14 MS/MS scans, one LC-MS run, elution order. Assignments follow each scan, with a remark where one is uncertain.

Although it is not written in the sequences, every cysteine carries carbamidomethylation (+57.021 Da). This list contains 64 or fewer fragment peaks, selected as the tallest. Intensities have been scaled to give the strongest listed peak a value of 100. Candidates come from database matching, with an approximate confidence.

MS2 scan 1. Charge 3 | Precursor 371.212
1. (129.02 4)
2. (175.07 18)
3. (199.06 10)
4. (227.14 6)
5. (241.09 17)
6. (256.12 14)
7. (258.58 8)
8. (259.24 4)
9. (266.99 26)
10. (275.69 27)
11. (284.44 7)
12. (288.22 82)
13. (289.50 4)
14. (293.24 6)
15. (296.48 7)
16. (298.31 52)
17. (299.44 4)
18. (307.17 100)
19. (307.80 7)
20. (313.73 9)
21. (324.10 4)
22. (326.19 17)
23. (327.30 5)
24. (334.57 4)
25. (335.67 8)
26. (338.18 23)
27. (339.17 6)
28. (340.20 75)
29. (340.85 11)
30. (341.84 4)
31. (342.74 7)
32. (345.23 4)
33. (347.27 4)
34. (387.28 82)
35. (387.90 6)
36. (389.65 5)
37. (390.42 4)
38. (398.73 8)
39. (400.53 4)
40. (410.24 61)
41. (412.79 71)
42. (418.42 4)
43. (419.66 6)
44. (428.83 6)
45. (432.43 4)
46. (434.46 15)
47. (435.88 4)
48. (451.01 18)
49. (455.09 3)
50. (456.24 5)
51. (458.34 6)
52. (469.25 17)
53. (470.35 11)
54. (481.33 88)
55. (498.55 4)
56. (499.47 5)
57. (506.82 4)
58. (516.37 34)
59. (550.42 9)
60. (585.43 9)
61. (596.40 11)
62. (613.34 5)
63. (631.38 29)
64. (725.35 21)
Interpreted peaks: y1 at 175.07, y2 at 288.22, y3 at 387.28, y4 at 516.37, y5 at 631.38, y8++ at 428.83, b2 at 256.12, b4 at 410.24, b5 at 481.33, b5++ at 241.09, b6 at 596.40, b7 at 725.35, b8++ at 412.79, b9++ or y9-H2O++ at 469.25
Best match: RVPGAS(+27.99)EVIR (probable, 90%)
Elemental formula: C47H82N16O15

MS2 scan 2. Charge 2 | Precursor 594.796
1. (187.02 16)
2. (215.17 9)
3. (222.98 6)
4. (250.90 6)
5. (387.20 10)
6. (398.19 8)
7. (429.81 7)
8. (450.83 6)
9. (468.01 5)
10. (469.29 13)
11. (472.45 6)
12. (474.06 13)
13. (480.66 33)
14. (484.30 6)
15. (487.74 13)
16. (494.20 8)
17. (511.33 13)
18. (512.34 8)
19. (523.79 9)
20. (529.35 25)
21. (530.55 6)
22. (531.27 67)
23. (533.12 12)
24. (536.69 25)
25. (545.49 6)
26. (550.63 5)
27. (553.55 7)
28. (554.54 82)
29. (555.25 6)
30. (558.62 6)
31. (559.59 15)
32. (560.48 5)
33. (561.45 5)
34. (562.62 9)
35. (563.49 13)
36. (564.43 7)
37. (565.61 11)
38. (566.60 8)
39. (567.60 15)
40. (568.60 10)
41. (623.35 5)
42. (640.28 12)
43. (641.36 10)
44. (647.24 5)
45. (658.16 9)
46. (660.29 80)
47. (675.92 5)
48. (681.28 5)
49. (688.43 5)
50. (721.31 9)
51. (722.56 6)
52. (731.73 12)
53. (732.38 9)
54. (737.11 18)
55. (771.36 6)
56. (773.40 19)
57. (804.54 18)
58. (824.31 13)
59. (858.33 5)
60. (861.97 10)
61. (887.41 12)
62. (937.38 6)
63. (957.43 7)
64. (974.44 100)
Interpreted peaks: y3 at 387.20, y5 at 531.27, y6 at 660.29, y7 at 773.40, y8 at 887.41, y9 at 974.44, y9++ at 487.74, b2 at 215.17, b5 at 529.35, y9-NH3 at 957.43, b4-H2O at 398.19, b5-H2O at 511.33, b6-H2O at 640.28
Best match: TISNLEGSPS(+27.99)R (likely, 70%) or TISNLEGS(+27.99)PSR (unlikely, 20%)
Organism: Mus musculus

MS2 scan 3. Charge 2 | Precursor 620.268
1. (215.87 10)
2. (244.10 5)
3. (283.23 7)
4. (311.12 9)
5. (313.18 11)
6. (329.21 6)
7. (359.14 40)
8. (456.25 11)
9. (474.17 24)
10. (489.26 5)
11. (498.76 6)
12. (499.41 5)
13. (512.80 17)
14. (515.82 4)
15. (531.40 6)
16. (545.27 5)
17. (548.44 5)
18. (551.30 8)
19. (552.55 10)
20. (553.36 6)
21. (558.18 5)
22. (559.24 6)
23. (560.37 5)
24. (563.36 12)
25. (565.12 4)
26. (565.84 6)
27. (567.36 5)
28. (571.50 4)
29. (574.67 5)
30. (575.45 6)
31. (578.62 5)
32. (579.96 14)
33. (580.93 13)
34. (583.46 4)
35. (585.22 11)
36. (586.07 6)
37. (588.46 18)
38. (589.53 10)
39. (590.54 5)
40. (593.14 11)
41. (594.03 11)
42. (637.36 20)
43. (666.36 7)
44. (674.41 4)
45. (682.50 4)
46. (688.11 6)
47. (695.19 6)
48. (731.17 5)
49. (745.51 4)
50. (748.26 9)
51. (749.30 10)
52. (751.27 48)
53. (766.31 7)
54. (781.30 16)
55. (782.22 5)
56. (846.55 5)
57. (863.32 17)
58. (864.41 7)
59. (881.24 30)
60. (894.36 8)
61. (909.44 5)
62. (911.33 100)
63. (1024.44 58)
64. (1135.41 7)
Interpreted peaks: y3 at 359.14, y4 at 474.17, y5 at 637.36, y6 at 751.27, y7 at 911.33, y8 at 1024.44, y8++ at 512.80, y9++ at 563.36, b3 at 329.21, b4 at 489.26, b6 at 766.31, b7 at 881.24, y2-H2O at 244.10, y7-NH3 at 894.36, b3-H2O at 311.12, b5-H2O at 585.22, b6-H2O at 748.26, b6-NH3 at 749.30, b7-H2O at 863.32, y7++ or y4-H2O at 456.25
Best match: NTLCNYDPS(+27.99)K (probable, 90%)
Elemental formula: C51H78N14O20S

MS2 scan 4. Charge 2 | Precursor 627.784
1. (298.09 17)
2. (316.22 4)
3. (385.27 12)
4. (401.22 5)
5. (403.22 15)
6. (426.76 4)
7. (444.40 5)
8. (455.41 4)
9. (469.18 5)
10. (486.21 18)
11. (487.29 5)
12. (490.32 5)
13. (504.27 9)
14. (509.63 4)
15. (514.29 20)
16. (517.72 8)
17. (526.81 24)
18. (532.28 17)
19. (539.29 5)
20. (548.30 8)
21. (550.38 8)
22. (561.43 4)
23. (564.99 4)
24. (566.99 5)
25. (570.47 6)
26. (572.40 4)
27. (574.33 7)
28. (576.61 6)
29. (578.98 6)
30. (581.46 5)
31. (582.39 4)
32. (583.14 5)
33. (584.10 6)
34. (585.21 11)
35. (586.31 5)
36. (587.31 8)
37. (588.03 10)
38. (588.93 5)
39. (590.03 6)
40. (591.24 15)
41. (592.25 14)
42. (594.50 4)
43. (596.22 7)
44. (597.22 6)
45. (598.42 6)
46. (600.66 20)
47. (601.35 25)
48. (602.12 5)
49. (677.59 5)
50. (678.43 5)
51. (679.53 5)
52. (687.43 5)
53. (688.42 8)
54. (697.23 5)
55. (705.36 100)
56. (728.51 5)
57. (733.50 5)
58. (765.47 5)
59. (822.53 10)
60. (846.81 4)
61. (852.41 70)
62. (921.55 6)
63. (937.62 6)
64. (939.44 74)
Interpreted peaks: y4 at 504.27, y6 at 705.36, y7 at 852.41, y8 at 939.44, y9++ at 526.81, b3 at 316.22, b4 at 403.22, b5 at 550.38, y4-H2O at 486.21, y5-NH3 at 601.35, y6-H2O at 687.43, b3-H2O at 298.09, b4-H2O at 385.27, b5-H2O at 532.28
Best match: DSLSFSNT(+27.99)NNK (likely, 80%)

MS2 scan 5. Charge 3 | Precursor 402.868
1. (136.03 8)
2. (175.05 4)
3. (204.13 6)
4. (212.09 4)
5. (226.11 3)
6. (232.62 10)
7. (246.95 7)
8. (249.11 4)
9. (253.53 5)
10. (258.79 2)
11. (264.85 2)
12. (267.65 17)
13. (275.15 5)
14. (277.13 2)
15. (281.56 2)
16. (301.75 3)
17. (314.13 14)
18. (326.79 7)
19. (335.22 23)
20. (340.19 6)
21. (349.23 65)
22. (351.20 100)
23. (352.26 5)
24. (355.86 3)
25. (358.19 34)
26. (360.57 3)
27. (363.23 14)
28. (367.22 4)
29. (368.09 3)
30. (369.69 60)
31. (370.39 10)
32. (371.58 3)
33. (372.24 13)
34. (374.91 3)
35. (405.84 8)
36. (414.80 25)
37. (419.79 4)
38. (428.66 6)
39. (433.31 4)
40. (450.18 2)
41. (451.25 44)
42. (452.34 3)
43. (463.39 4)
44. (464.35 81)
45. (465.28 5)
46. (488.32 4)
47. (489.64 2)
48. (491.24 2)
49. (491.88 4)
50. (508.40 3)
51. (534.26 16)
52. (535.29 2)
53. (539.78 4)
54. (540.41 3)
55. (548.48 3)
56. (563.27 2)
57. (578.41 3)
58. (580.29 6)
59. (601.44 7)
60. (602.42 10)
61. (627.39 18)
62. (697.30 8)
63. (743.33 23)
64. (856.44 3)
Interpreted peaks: y2 at 204.13, y3 at 351.20, y4 at 464.35, y4++ at 232.62, y5 at 627.39, y5++ at 314.13, b6 at 451.25, b6++ at 226.11, b7 at 580.29, b8 at 743.33, b8++ at 372.24, b9 at 856.44, y6-H2O++ at 369.69, b8-H2O++ at 363.23, imm(Y) at 136.03, y3 isotope at 352.26, b6 isotope at 452.34, y4 isotope at 465.28
Best match: GGHAGAT(+27.99)YIFGK (possible, 40%)

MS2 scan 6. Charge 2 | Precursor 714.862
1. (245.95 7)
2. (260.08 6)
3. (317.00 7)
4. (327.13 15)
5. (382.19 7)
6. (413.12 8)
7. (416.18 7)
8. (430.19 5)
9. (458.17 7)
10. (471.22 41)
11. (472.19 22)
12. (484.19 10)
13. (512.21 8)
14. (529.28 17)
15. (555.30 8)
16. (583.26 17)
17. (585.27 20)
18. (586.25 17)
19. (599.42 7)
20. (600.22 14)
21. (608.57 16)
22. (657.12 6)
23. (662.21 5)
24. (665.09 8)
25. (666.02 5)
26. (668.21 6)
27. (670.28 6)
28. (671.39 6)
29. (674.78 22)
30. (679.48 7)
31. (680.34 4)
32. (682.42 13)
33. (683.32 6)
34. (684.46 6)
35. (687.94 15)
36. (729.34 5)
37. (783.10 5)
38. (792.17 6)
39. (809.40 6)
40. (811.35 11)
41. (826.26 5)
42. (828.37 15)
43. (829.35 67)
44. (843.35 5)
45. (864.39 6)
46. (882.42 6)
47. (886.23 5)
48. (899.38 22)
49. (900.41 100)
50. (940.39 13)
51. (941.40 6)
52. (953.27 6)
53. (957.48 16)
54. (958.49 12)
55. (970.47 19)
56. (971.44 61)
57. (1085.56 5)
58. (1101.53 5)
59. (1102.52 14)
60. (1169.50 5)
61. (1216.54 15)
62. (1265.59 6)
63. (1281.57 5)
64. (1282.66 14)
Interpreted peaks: y2 at 260.08, y4 at 471.22, y5 at 586.25, y7 at 829.35, y8 at 900.41, y9 at 971.44, y10 at 1102.52, y11 at 1216.54, b3 at 327.13, b4 at 458.17, b5 at 529.28, b6 at 600.22, b7 at 729.34, b8 at 843.35, b11 at 1169.50, b12 at 1282.66, y7-H2O at 811.35, y8-H2O at 882.42, b5-NH3 at 512.21, b6-NH3 at 583.26, b8-NH3 at 826.26, b9-H2O at 940.39, b12-NH3 at 1265.59, a4 at 430.19
Best match: VLNMAAENN(+0.98)PNIK (likely, 65%) or VLNMAAENNPN(+0.98)IK (unlikely, 25%) or VLNMAAEN(+0.98)NPNIK (unlikely, 10%)

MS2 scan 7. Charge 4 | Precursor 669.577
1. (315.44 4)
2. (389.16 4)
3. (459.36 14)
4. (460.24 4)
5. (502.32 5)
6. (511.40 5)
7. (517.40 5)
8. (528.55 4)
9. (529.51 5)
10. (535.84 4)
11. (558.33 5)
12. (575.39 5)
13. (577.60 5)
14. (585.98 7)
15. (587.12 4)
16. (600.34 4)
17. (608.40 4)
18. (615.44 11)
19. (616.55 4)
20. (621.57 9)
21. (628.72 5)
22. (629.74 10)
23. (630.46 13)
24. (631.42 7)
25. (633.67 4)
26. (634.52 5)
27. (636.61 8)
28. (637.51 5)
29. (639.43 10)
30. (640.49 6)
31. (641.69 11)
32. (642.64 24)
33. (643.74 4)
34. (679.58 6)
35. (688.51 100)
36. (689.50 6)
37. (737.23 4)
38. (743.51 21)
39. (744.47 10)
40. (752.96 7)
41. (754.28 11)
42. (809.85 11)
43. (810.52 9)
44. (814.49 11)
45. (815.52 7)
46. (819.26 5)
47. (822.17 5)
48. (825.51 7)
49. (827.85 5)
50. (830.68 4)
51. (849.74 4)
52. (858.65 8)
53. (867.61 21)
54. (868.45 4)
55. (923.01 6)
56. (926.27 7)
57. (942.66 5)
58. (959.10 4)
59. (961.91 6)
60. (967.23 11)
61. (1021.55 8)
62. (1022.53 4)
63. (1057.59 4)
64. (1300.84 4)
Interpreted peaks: y5 at 639.43, y6 at 754.28, y7 at 825.51, y9 at 1021.55, y12++ at 688.51, y12+++ at 459.36, y13++ at 752.96, y14++ at 809.85, y16+++ at 621.57, y17++ at 967.23, b3 at 389.16, b4 at 517.40, b5 at 630.46, b6 at 743.51, b7 at 814.49, b8 at 942.66, b9 at 1057.59, b11 at 1300.84, b16++ at 926.27, b17+++ at 641.69, y15-H2O++ at 858.65, y15++ or b15-H2O++ at 867.61, b5 isotope at 631.42, b6 isotope at 744.47, b7 isotope at 815.52, y9 isotope at 1022.53
Best match: KPYQLIAQDNEPEKPVADS(+27.99)ETKM(+15.99) (possible, 50%) or KPYQLIAQDNEPEKPVADSET(+27.99)KM(+15.99) (unlikely, 35%)

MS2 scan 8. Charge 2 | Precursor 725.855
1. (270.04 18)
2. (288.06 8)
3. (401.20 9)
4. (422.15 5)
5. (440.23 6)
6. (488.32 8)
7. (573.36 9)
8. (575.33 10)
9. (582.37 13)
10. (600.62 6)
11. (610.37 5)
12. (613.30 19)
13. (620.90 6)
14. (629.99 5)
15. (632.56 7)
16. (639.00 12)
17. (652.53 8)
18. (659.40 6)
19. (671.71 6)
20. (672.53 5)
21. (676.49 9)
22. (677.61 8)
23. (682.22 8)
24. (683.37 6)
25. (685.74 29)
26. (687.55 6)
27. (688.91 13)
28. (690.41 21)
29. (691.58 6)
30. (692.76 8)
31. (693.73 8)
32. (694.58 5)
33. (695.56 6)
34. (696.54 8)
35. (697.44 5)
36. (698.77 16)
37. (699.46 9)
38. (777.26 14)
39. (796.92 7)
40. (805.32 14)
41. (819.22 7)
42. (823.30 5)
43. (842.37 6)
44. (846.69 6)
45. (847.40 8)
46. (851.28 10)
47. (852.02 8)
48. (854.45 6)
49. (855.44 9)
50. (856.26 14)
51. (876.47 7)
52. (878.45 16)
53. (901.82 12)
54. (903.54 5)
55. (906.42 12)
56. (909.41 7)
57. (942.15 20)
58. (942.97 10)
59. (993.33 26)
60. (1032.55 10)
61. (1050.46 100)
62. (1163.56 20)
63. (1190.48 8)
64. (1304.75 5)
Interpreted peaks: y4 at 488.32, y5 at 575.33, y6 at 690.41, y7 at 777.26, y8 at 878.45, y9 at 993.33, y10 at 1050.46, y11 at 1163.56, y11++ at 582.37, y12++ at 639.00, b3 at 288.06, b4 at 401.20, b6 at 573.36, b9 at 876.47, b12 at 1190.48, b13 at 1304.75, y10-H2O at 1032.55, b3-H2O at 270.04, b5-H2O at 440.23, y6 isotope at 691.58
Best match: SSLLGS(+27.99)TSDSNLNK (possible, 55%) or SSLLGSTS(+27.99)DSNLNK (unlikely, 20%) or SSLLGST(+27.99)SDSNLNK (unlikely, 10%)

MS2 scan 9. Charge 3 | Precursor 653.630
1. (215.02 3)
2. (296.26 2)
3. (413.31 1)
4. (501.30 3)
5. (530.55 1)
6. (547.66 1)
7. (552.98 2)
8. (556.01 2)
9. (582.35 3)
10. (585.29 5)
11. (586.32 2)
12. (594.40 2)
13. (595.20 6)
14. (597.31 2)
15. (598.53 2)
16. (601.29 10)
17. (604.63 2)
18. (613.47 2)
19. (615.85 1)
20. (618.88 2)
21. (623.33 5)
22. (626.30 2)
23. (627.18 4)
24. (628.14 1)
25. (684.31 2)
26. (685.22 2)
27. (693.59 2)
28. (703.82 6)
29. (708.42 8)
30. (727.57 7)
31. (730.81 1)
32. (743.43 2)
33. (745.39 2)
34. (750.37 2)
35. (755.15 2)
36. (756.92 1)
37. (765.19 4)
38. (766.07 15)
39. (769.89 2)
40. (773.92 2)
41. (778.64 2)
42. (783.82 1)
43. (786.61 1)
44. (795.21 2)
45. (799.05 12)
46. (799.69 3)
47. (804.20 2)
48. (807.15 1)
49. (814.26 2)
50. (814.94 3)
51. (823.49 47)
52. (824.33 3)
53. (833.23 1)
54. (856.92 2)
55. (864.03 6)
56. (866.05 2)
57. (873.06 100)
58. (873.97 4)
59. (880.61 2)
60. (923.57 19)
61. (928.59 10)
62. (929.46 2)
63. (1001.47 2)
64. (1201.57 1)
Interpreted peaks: y5 at 585.29, y6 at 684.31, y9 at 1001.47, y9++ at 501.30, y11++ at 601.29, y13++ at 708.42, y14++ at 766.07, y15++ at 823.49, y16++ at 873.06, y16+++ at 582.35, y17++ at 923.57, b2 at 215.02, y15-H2O++ at 814.26, y16-H2O++ at 864.03, y5 isotope at 586.32
Best match: LTVDDDVAEGT(+27.99)MVGDHTR (probable, 85%)
Elemental formula: C79H127N23O33S

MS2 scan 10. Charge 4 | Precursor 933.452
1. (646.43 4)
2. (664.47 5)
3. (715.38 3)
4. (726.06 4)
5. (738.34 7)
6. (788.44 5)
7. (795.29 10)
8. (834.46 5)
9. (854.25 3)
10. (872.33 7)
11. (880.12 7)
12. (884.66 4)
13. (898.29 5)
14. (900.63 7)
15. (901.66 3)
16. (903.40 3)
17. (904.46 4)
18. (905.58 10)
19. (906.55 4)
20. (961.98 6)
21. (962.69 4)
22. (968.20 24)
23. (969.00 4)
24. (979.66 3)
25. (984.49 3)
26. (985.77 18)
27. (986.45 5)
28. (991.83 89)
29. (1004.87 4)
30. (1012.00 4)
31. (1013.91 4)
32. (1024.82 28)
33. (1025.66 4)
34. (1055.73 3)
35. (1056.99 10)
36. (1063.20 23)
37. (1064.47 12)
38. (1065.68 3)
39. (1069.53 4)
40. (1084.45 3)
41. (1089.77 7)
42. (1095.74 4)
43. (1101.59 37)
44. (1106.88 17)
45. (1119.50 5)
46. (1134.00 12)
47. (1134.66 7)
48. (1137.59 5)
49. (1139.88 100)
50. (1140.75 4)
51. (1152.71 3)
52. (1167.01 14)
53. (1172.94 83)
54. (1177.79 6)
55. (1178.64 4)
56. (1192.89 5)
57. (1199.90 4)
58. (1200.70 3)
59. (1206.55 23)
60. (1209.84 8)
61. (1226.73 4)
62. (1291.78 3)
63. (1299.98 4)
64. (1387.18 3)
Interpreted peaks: y5 at 664.47, y7 at 834.46, y9 at 1064.47, y11 at 1291.78, y18++ at 1106.88, y25+++ at 968.20, y26+++ at 991.83, y27+++ at 1024.82, y28+++ at 1063.20, y29+++ at 1101.59, y30+++ at 1139.88, y31+++ at 1172.94, y32+++ at 1206.55, y28-H2O+++ at 1056.99
Best match: LTVDDDVAEGTMVGDHTRLEFHNIETGIMTEKR picked at isotope +1 (confident, 98%)
Elemental formula: C157H253N45O56S2

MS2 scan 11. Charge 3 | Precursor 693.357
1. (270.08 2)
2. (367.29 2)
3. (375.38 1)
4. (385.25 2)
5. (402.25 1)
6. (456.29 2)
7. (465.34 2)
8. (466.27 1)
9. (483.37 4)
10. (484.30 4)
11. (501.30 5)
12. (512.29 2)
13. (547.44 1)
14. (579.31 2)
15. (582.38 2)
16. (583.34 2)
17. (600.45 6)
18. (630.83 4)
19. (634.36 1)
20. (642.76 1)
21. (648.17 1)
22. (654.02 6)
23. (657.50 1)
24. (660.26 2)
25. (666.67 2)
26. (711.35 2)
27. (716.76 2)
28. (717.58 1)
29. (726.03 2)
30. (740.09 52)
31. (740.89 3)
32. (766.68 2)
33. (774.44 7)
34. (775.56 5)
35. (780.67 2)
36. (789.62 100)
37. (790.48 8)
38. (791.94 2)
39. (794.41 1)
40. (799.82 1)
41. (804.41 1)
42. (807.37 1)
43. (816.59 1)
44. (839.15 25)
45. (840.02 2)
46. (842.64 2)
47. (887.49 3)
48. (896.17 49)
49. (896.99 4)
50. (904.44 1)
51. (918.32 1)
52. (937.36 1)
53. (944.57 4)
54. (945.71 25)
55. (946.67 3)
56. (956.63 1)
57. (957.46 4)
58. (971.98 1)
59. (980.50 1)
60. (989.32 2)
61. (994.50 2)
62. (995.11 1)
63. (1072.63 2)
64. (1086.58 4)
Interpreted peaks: y6 at 774.44, y7 at 887.49, y8 at 944.57, y14++ at 740.09, y15++ at 789.62, y16++ at 839.15, y17++ at 896.17, y18++ at 945.71, y19++ at 989.32, b5 at 501.30, b6 at 600.45, b3-H2O at 270.08, b5-H2O at 483.37, b6-NH3 at 583.34, b19-H2O++ at 957.46
Best match: TSVNVVGDSFGAGIVYHLS(+27.99)K (probable, 85%)
Elemental formula: C93H144N24O30

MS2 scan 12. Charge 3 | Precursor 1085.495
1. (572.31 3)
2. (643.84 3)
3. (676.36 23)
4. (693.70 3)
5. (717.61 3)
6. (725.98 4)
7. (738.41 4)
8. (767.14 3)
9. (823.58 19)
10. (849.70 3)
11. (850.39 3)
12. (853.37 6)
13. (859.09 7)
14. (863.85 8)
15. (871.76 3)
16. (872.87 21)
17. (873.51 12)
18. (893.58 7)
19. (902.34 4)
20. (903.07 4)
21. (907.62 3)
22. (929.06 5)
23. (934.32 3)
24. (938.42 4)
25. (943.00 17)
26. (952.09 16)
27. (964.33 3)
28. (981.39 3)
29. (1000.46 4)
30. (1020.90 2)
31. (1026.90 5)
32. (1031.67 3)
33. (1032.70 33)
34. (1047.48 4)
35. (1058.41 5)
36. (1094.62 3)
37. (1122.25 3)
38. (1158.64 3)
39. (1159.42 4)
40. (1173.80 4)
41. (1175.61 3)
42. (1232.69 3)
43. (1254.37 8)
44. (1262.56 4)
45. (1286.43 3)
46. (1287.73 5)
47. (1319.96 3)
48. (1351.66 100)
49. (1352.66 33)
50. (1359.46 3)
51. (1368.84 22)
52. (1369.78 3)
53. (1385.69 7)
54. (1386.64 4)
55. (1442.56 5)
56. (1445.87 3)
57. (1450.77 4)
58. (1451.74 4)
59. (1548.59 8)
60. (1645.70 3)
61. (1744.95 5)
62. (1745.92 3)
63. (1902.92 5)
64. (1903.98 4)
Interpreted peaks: y6 at 738.41, y7 at 853.37, y8 at 981.39, y9 at 1094.62, y11 at 1351.66, y11++ at 676.36, y12 at 1450.77, y12++ at 725.98, y22++ at 1262.56, y24++ at 1368.84, y27++ at 1548.59, y27+++ at 1032.70, b11 at 1158.64, b17++ at 902.34, b18 at 1902.92, b18++ at 952.09, b18-H2O++ at 943.00, y11 isotope at 1352.66, y12 isotope at 1451.74
Best match: SAPDFPDSGFHSSLTEQVPCLQDSLDFEK picked at isotope +1 (confident, 99%)
Elemental formula: C142H209N35O51S
Organism: Mus musculus

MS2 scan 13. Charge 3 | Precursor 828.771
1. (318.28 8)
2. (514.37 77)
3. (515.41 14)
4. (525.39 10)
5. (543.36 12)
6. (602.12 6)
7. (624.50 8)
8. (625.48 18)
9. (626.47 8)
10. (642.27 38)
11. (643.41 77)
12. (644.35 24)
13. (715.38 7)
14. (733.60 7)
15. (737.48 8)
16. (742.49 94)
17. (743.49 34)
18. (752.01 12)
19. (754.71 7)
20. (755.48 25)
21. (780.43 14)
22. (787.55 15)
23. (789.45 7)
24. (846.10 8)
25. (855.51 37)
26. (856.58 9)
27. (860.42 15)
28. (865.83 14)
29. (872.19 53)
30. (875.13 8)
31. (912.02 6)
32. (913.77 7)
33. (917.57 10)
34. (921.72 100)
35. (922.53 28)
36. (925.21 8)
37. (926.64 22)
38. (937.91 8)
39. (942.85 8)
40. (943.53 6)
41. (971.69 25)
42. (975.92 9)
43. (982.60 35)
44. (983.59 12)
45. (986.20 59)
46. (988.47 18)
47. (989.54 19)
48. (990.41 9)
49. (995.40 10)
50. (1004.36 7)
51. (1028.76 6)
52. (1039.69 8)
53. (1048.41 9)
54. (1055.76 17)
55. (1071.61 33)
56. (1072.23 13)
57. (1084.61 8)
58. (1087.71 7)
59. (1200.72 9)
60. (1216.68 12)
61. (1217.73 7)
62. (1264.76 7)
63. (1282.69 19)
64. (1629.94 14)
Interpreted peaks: y3 at 318.28, y5 at 514.37, y6 at 643.41, y7 at 742.49, y8 at 855.51, y9 at 926.64, y10 at 1055.76, y11++ at 602.12, y15++ at 752.01, y17++ at 865.83, y19++ at 971.69, y21++ at 1071.61, b6 at 543.36, b8 at 755.48, b10 at 982.60, b11 at 1039.69, b14 at 1282.69, b17 at 1629.94, b18++ at 872.19, b19++ at 921.72, b20++ at 986.20, b6-H2O at 525.39, b7-H2O at 624.50, b8-H2O at 737.48, b14-H2O at 1264.76, b14++ or b7 at 642.27, y5 isotope at 515.41, y6 isotope at 644.35, y7 isotope at 743.49, y8 isotope at 856.58, b10 isotope at 983.59
Best match: DGAVSLVINLGS(+27.99)GAFEAIVEPVNGK (probable, 85%)
Elemental formula: C110H178N28O37

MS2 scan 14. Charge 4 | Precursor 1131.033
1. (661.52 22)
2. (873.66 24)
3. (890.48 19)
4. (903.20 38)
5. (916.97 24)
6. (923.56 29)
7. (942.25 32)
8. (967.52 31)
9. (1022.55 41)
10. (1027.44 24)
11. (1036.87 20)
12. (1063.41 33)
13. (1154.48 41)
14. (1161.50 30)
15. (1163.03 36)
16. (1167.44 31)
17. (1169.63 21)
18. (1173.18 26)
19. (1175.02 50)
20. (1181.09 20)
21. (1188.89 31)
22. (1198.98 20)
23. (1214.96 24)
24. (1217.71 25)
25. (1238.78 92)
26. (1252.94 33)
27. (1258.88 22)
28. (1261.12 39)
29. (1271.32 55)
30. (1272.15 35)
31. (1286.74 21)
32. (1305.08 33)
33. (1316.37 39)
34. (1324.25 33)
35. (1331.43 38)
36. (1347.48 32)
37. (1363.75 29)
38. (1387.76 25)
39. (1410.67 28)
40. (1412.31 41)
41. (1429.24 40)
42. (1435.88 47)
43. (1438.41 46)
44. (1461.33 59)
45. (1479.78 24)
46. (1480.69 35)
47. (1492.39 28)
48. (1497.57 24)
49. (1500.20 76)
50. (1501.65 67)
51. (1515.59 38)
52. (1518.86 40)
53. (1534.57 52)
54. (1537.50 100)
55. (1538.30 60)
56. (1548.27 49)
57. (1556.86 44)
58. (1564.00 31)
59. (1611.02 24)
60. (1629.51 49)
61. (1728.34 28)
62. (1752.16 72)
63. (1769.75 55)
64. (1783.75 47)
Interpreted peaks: none made
Best match: none found

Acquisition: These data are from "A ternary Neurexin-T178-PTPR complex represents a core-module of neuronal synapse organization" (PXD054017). The study's record names Mus musculus and Rattus norvegicus. Recorded for this sample: material: brain membrane fraction; treatment: affinity purification with anti-NRX3; method: Orbitrap Elite, CID top10. Proteolytic enzyme: trypsin. Fragment masses are of low resolution, good to about 0.5 m/z.